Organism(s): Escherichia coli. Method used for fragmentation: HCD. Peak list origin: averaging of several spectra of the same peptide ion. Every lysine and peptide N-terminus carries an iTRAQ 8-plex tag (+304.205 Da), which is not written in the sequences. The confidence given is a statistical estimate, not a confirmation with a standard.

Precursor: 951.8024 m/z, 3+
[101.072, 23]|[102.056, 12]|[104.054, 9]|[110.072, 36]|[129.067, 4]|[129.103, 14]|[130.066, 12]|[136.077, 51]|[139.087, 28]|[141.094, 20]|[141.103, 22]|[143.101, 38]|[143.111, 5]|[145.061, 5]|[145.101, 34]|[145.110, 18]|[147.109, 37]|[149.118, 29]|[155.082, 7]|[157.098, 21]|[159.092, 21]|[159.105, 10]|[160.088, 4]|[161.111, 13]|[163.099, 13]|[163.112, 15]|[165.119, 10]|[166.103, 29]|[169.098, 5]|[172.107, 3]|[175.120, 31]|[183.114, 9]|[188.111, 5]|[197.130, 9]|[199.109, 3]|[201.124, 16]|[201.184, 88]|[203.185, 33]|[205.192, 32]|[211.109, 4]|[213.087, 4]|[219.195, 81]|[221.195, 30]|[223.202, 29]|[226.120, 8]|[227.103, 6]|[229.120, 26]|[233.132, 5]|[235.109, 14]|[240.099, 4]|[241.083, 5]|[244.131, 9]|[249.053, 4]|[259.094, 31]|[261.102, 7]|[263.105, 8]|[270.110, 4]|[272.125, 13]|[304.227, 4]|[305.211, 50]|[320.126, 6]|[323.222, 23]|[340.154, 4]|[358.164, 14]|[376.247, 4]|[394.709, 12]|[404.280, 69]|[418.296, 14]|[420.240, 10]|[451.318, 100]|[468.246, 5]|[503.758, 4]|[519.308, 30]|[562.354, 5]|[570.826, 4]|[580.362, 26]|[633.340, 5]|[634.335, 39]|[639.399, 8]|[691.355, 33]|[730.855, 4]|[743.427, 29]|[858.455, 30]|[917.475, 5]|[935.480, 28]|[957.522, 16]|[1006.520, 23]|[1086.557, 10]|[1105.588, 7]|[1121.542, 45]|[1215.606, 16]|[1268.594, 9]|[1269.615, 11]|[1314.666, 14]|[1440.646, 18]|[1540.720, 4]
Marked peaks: 451.318 -> y1 +K, 580.362 -> y2 +E, 743.427 -> y3 +Y, 858.455 -> y4 +D, 957.522 -> y5 +V, 1086.557 -> y6 +E, 1215.606 -> y7 +E, 1314.666 -> y8 +V, 404.280 -> b1 +V, 519.308 -> b2 +N[+0.9840], 634.335 -> b3 +D, 691.355 -> b4 +G, 935.480 -> b6 +PF, 1006.520 -> b7 +A, 1121.542 -> b8 +D, 1268.594 -> b9 +F, 1440.646 -> b11 +N[+0.9840]G, 562.354 -> y2-H2O, 917.475 -> b6-H2O, 270.110 -> internal DGP, 272.125 -> internal N[+0.9840]GV, 320.126 -> internal FN[+0.9840]G, 340.154 -> internal VEE-H2O, 358.164 -> internal VEE, 102.056 -> imm. E, 136.077 -> imm. Y, 305.211 -> tag ion, 1269.615 -> b9 M+1
Possible peptides:
  VN[+0.9840]DGPFADFN[+0.9840]GVVEEVDYEK [99%]
Chemical formula: C114[13C]14H189N27[15N]2O44
Monoisotopic mass: 2852.3854 Da
Backbone bonds with an ion: 17 of 19
Protein match: Transcription termination/antitermination protein NusG (nusG, P0AFG0)
Location: 136-155
Species: Escherichia coli
Order not shown by the fragments: P5-F6, N10-G11